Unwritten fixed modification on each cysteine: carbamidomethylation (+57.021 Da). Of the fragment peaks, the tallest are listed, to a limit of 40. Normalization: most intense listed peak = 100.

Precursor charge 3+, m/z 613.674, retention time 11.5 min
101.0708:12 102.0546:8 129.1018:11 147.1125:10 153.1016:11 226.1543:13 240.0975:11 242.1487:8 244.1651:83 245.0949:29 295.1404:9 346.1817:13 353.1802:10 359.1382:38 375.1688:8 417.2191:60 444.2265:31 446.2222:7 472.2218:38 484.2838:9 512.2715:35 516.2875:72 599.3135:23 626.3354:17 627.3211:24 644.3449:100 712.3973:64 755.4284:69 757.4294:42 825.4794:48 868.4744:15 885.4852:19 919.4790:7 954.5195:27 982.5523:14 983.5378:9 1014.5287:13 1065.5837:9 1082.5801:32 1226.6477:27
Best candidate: KQNLDLLEQLQVANGR
How sure: almost certain
Other contenders: -
PTMs: none
Chemical formula: C78H135N25O26
Monoisotopic mass: 1838.0010 Da
Share of listed intensity explained: 53%
Residues whose order the peaks leave open: K1-L4, N14-R16
Fragment assignments: 101.0708: imm. Q, 102.0546: imm. E, 242.1487: int QL, 346.1817: y3, 417.2191: y4, 484.2838: b4, 516.2875: y5, 599.3135: b5, 627.3211: y6-NH3, 644.3449: y6, 712.3973: b6, 757.4294: y7, 825.4794: b7, 885.4852: y8, 954.5195: b8, 1014.5287: y9, 1082.5801: b9

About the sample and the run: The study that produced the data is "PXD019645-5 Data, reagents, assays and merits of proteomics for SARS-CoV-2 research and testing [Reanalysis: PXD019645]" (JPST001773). Protein digestion was performed with trypsin. Data acquired on Orbitrap Fusion Lumos.